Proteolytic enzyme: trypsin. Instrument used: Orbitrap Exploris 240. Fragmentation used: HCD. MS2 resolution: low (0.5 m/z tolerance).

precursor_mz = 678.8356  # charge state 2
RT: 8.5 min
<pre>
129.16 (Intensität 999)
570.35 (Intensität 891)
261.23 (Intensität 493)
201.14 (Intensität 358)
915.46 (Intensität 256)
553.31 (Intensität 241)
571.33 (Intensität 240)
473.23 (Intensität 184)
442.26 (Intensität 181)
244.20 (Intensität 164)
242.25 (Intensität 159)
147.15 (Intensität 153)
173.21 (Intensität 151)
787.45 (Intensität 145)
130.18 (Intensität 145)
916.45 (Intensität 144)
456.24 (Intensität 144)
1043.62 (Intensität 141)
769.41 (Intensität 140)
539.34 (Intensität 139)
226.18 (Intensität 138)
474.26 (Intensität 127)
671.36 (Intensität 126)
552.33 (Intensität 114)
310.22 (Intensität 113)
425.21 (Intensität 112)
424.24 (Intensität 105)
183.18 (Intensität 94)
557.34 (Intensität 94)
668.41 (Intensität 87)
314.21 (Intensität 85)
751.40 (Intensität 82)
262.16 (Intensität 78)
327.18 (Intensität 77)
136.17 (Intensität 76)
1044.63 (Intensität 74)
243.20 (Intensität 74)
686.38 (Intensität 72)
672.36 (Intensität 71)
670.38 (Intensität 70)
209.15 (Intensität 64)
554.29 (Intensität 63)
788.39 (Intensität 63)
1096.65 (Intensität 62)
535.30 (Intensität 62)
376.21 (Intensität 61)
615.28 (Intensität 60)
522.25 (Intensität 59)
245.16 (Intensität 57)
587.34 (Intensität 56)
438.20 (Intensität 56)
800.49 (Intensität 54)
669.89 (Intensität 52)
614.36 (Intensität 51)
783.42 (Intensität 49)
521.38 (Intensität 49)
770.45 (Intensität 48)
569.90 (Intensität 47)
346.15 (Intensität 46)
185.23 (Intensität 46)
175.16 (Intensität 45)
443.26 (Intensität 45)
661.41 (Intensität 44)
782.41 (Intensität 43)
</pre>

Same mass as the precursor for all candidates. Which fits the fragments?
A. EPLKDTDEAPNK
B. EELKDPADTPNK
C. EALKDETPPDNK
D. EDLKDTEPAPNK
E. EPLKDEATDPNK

Select C (EALKDETPPDNK). b and y ions matched in the spectrum: 4 for A, 6 for B, 18 for C, 5 for D and 7 for E.

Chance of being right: 99%
What each peak is: y1 = 147.15, y2 = 261.23, y3 = 376.21, y4 = 473.23, y5 = 570.35, y6 = 671.36, y7 = 800.49, y8 = 915.46, y9 = 1043.62, y9^2 = 522.25, y11^2 = 614.36, b2 = 201.14, b3 = 314.21, b4 = 442.26, b5 = 557.34, b6 = 686.38, b7 = 787.45, b10 = 1096.65, y1-H2O = 129.16, y2-NH3 = 244.20, y4-NH3 = 456.24, y5-H2O = 552.33, y5-NH3 = 553.31, y7-H2O = 782.41, y7-NH3 = 783.42, b2-H2O = 183.18, b4-H2O = 424.24, b4-NH3 = 425.21, b5-H2O = 539.34, b6-H2O = 668.41, b7-H2O = 769.41, a2 = 173.21, prec-H2O^2 = 669.89, b4 M+1 = 443.26, y5-NH3 M+1 = 554.29, y5 M+1 = 571.33, y6 M+1 = 672.36, b7 M+1 = 788.39, y8 M+1 = 916.45, y9 M+1 = 1044.63